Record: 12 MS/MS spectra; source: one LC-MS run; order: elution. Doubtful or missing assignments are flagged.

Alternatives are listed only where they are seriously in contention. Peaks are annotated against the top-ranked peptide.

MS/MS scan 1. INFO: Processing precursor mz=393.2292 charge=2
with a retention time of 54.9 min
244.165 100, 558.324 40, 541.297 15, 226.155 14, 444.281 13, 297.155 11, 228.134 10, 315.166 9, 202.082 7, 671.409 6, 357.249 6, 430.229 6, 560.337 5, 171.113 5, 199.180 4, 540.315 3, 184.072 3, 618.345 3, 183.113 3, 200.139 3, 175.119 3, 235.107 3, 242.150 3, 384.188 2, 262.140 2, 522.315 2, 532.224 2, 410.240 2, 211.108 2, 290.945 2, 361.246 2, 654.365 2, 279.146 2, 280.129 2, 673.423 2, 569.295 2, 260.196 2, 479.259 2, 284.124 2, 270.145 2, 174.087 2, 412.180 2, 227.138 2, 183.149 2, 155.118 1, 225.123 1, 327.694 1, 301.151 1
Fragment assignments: 244.165 -> y_2 +PK; 357.249 -> y_3 +L; 444.281 -> y_4 +S; 558.324 -> y_5 +N; 671.409 -> y_6 +L; 228.134 -> b_3 +GGL; 226.155 -> y_2-H2O; 227.138 -> y_2-NH3; 540.315 -> y_5-H2O; 541.297 -> y_5-NH3; 327.694 -> y_6-NH3(2+); 412.180 -> b_5-NH3; 200.139 -> a_3; 171.113 -> int. GL; 174.087 -> int. NS-CO; 184.072 -> int. NS-H2O; 202.082 -> int. NS; 297.155 -> int. LNS-H2O; 315.166 -> int. LNS
Best hit: GGLNSLPK (prob. 99%)
Bonds covered: 5 of 7
Protein's organism: Pseudomonas aeruginosa
Order not fixed by the main ion series: P7-K8

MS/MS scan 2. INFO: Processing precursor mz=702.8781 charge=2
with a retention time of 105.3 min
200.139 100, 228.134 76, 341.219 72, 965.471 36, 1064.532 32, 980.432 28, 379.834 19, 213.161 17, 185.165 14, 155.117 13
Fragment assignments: 965.471 -> y_9; 1064.532 -> y_10 +V; 228.134 -> b_2 +NI; 341.219 -> b_3 +L; 200.139 -> a_2; 185.165 -> int. LV-CO; 213.161 -> int. LV
Best hit: NILVINC[Carbamidomethyl]GSSSIK (prob. 90%)
Bonds covered: 3 of 12
Protein's organism: Pseudomonas aeruginosa
Order not fixed by the main ion series: N1-I2, I5-K13

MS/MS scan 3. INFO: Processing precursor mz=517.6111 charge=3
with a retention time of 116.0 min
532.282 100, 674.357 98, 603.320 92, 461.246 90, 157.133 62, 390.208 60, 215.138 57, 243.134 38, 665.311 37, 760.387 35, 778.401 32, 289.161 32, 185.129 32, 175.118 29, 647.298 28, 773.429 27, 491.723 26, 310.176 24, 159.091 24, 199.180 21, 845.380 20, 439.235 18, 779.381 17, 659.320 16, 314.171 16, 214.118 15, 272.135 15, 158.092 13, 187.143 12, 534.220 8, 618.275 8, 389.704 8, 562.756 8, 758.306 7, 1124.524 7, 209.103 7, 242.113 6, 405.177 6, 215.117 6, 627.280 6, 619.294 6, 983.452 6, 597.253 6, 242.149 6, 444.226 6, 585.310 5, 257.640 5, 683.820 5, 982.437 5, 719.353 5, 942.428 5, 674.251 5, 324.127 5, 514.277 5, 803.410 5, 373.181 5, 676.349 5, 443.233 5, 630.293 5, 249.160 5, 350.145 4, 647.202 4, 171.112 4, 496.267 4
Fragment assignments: 175.118 -> y_1 +R; 289.161 -> y_3 +GG; 390.208 -> y_4 +T; 461.246 -> y_5 +A; 532.282 -> y_6 +A; 603.320 -> y_7 +A; 674.357 -> y_8 +A; 773.429 -> y_9 +V; 243.134 -> b_2 +IE; 665.311 -> b_6; 778.401 -> b_7 +L; 158.092 -> y_1-NH3; 272.135 -> y_3-NH3; 373.181 -> y_4-NH3; 443.233 -> y_5-H2O; 514.277 -> y_6-H2O; 257.640 -> y_6-H2O(2+); 585.310 -> y_7-H2O; 647.298 -> b_6-H2O; 760.387 -> b_7-H2O; 215.138 -> a_2; 171.112 -> int. VA; 214.118 -> int. AAA; 242.149 -> int. VAA
Best hit: IETGTYLVAAAATGGR (prob. 99%)
Bonds covered: 10 of 15
Protein's organism: Pseudomonas aeruginosa
Order not fixed by the main ion series: I1-E2, T3-Y6

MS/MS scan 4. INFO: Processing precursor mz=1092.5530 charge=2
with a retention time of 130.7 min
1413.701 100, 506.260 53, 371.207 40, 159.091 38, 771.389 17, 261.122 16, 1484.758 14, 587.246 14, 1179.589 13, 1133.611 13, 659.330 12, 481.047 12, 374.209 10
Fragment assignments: 1179.589 -> y_10; 1413.701 -> y_12 +PH; 1484.758 -> y_13 +A; 371.207 -> b_3 +ALW; 771.389 -> b_7; 159.091 -> immonium W
Best hit: ALWVTEAPHGVYETQVVER (prob. 60%)

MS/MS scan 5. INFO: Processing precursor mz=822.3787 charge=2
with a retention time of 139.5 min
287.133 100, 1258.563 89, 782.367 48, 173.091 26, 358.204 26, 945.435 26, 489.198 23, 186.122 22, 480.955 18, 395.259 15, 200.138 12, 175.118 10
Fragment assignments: 782.367 -> y_6; 945.435 -> y_7 +Y; 1258.563 -> y_10 +PTD; 173.091 -> b_2 +TA; 287.133 -> b_3 +N; 489.198 -> int. PFED
Best hit: TANVPTDYPFEDFK (prob. 90%)
Bonds covered: 5 of 13
Protein's organism: Pseudomonas aeruginosa
Order not fixed by the main ion series: T1-A2, P5-D7, P9-K14

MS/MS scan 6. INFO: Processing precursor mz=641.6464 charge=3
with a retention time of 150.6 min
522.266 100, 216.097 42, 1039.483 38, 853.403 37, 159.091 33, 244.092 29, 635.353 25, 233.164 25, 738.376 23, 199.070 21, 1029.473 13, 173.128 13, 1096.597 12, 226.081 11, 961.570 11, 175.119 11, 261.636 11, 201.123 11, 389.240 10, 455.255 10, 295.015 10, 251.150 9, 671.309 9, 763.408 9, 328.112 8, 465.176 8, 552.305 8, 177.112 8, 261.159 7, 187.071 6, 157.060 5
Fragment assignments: 175.119 -> y_1 +R; 522.266 -> y_4 +PYS; 261.636 -> y_4(2+); 635.353 -> y_5 +I; 763.408 -> y_6 +Q; 261.159 -> b_2 +LF; 671.309 -> b_6; 1029.473 -> b_9 +IMN; 233.164 -> a_2
Best hit: LFDSAHIMNMQIPYSR (prob. 90%)
Bonds covered: 7 of 15
Protein's organism: Pseudomonas aeruginosa
Order not fixed by the main ion series: L1-F2, D3-H6, I7-N9, P13-S15

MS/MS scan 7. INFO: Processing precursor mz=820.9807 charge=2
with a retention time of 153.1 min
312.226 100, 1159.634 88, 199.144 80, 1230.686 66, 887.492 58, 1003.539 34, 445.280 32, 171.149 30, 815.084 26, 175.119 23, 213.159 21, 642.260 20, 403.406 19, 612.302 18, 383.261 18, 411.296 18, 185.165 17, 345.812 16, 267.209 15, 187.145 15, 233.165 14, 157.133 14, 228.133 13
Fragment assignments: 445.280 -> y_4; 1003.539 -> y_9; 1159.634 -> y_11 +GV; 1230.686 -> y_12 +A; 199.144 -> b_2 +VV; 312.226 -> b_3 +L; 411.296 -> b_4 +V; 171.149 -> a_2; 185.165 -> int. VL-CO; 213.159 -> int. VL; 228.133 -> int. VAG
Best hit: VVLVAGVTQDLTGQLK (prob. 90%)
Bonds covered: 6 of 15
Protein's organism: Pseudomonas aeruginosa
Order not fixed by the main ion series: G6-V7, T8-T12, G13-K16

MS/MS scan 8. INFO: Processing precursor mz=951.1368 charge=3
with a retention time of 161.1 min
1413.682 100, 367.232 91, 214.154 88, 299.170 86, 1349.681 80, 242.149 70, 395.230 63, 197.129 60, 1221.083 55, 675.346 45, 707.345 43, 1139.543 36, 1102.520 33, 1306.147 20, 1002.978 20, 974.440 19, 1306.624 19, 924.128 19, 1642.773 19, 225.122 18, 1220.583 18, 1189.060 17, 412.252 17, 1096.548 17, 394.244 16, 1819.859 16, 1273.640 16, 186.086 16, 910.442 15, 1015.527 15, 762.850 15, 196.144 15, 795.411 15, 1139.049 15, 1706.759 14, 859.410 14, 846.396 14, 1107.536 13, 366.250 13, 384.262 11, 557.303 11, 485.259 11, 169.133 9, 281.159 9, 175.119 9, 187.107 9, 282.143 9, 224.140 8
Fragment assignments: 175.119 -> y_1 +R; 485.259 -> y_3 +FY; 859.410 -> y_6 +QVM[Oxidation]; 974.440 -> y_7 +D; 1102.520 -> y_8 +K; 1413.682 -> y_11 +PVD; 707.345 -> y_11(2+); 1139.049 -> y_19(2+); 1220.583 -> y_20(2+) +Y; 242.149 -> b_2 +QL; 299.170 -> b_3 +G; 412.252 -> b_4 +I; 795.411 -> y_6-CH4SO; 910.442 -> y_7-CH4SO; 1349.681 -> y_11-CH4SO; 675.346 -> y_11-CH4SO(2+); 762.850 -> y_12-H2O(2+); 224.140 -> b_2-H2O; 225.122 -> b_2-NH3; 281.159 -> b_3-H2O; 282.143 -> b_3-NH3; 394.244 -> b_4-H2O; 395.230 -> b_4-NH3; 557.303 -> b_5-H2O; 1015.527 -> b_10-H2O; 214.154 -> a_2; 384.262 -> a_4; 169.133 -> int. PV-CO; 186.086 -> int. GQ; 187.107 -> int. SV; 197.129 -> int. PV; 1139.543 -> y_19(2+) M+1
Best hit: QLGIYSSVGQLYEPVDKDQVM[Oxidation]FYR (prob. 90%)
Bonds covered: 10 of 23
Protein's organism: Pseudomonas aeruginosa
Order not fixed by the main ion series: Q1-L2, S6-E13, P14-D16, Q19-M21, F22-Y23

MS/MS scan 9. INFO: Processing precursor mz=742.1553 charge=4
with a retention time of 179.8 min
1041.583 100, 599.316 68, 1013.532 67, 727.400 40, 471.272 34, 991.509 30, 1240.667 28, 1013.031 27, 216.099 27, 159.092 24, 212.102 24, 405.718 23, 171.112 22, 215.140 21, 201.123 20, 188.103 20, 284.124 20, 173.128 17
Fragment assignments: 1041.583 -> y_10; 1013.031 -> y_18(2+); 599.316 -> b_5; 727.400 -> b_6 +K; 471.272 -> b_8(2+) +IT; 188.103 -> int. QS-CO; 215.140 -> int. IT; 216.099 -> int. QS; 284.124 -> int. PGE; 159.092 -> immonium W
Best hit: RVDLDKITPEEVQSWKPGETLLLNGK (prob. 60%)

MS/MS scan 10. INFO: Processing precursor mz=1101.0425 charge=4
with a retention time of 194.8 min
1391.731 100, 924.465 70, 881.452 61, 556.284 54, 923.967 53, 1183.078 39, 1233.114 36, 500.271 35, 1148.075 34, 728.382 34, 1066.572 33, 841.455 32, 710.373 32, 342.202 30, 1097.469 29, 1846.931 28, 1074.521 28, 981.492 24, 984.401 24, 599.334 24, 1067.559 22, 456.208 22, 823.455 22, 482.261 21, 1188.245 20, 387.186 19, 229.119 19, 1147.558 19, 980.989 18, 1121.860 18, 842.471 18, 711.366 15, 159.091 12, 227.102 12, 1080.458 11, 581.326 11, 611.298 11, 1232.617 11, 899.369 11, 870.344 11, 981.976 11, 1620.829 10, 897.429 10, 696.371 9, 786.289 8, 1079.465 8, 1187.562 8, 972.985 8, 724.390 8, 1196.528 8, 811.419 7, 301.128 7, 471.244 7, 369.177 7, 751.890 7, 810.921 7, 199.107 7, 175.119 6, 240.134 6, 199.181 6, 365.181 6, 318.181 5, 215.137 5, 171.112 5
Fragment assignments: 175.119 -> y_1 +R; 556.284 -> y_4 +FAY; 881.452 -> y_7 +PLD; 1066.572 -> y_9 +GK; 1391.731 -> y_12 +PEV; 696.371 -> y_12(2+); 1620.829 -> y_14 +TQ; 810.921 -> y_14(2+); 1846.931 -> y_16 +PE; 923.967 -> y_16(2+); 980.989 -> y_17(2+) +N; 1147.558 -> y_19(2+) +FW; 1183.078 -> y_20(2+) +A; 1232.617 -> y_21(2+) +V; 1187.562 -> y_31(3+); 387.186 -> b_4; 500.271 -> b_5 +L; 599.334 -> b_6 +V; 728.382 -> b_7 +E; 841.455 -> b_8 +I; 751.890 -> y_13-NH3(2+); 240.134 -> b_3-H2O; 369.177 -> b_4-H2O; 482.261 -> b_5-H2O; 581.326 -> b_6-H2O; 710.373 -> b_7-H2O; 823.455 -> b_8-H2O; 171.112 -> int. VA; 199.107 -> int. PT; 227.102 -> int. PE; 229.119 -> int. VE; 301.128 -> int. WN; 318.181 -> int. VAF; 342.202 -> int. VEL; 456.208 -> int. PETQ; 471.244 -> int. ELVE; 159.091 -> immonium W; 811.419 -> y_14(2+) M+1; 924.465 -> y_16(2+) M+1; 981.492 -> y_17(2+) M+1
Best hit: GTVELVEIPTPDETNDNIVAFWNPETQPEVGKPLDFAYR (prob. 90%)
Bonds covered: 16 of 38
Protein's organism: Pseudomonas aeruginosa
Order not fixed by the main ion series: G1-E4, P9-I18, F21-W22, P24-E25, T26-Q27, P28-V30, G31-K32, P33-D35, F36-Y38

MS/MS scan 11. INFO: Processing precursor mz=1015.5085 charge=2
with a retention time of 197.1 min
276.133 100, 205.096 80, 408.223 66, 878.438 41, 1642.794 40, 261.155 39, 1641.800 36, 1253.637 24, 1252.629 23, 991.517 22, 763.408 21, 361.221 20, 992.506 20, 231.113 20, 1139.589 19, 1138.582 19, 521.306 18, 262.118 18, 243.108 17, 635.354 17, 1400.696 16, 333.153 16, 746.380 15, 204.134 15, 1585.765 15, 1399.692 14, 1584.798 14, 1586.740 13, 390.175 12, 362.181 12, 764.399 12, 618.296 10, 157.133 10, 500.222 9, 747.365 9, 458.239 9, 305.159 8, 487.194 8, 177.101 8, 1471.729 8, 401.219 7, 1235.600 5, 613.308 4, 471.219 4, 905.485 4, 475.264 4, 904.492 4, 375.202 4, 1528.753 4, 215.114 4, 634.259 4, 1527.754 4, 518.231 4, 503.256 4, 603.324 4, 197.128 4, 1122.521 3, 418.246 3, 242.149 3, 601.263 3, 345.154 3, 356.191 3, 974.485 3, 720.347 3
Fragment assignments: 204.134 -> y_2 +GK; 261.155 -> y_3 +G; 408.223 -> y_4 +F; 521.306 -> y_5 +I; 635.354 -> y_6 +N; 763.408 -> y_7 +Q; 878.438 -> y_8 +D; 991.517 -> y_9 +I; 1138.582 -> y_10 +F; 1252.629 -> y_11 +N; 1399.692 -> y_12 +F; 1527.754 -> y_14 +GA; 1641.800 -> y_16 +GG; 205.096 -> b_2 +FG; 276.133 -> b_3 +A; 503.256 -> b_6 +IGG; 746.380 -> y_7-NH3; 974.485 -> y_9-NH3; 1235.600 -> y_11-NH3; 613.308 -> b_8-H2O; 177.101 -> a_2; 475.264 -> a_6; 215.114 -> int. QN-CO; 242.149 -> int. GAI; 243.108 -> int. QN; 262.118 -> int. FN; 333.153 -> int. AFN; 356.191 -> int. QNI; 375.202 -> int. NFI; 390.175 -> int. GAFN; 471.219 -> int. IDQN; 1139.589 -> y_10 M+1; 1253.637 -> y_11 M+1; 1400.696 -> y_12 M+1; 1528.753 -> y_14 M+1; 1642.794 -> y_16 M+1
Best hit: FGAIGGGAFNFIDQNIFGGK (prob. 99%)
Bonds covered: 15 of 19
Protein's organism: Pseudomonas aeruginosa
Order not fixed by the main ion series: F1-G2, G7-A8, G19-K20

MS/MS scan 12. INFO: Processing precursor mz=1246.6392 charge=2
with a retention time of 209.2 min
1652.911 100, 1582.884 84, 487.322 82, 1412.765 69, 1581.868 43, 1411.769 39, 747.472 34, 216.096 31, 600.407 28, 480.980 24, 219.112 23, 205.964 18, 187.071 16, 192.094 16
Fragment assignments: 487.322 -> y_5; 600.407 -> y_6 +I; 747.472 -> y_7 +F; 1411.769 -> y_13; 1581.868 -> y_15 +GL; 1652.911 -> y_16 +A; 216.096 -> b_2 +NT; 187.071 -> int. GE; 219.112 -> int. FA
Best hit: NTFAGEGYAGLSETALYFIGGIIK (prob. 90%)
Bonds covered: 7 of 23
Protein's organism: Pseudomonas aeruginosa
Order not fixed by the main ion series: N1-T2, F3-Y8, G10-L11, S12-Y17, G20-K24

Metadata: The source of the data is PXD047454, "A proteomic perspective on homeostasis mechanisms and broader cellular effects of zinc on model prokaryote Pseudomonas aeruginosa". Organism: Pseudomonas aeruginosa PAO1. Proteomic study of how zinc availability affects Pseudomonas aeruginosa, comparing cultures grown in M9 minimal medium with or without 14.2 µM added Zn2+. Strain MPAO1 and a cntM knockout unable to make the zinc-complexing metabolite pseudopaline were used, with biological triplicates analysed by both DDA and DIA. Recorded for this sample: material: cells; medium: M9 minimal medium; time: 16 h (mid-log phase). Enzymatic digestion was performed using trypsin. The instrument was Q Exactive.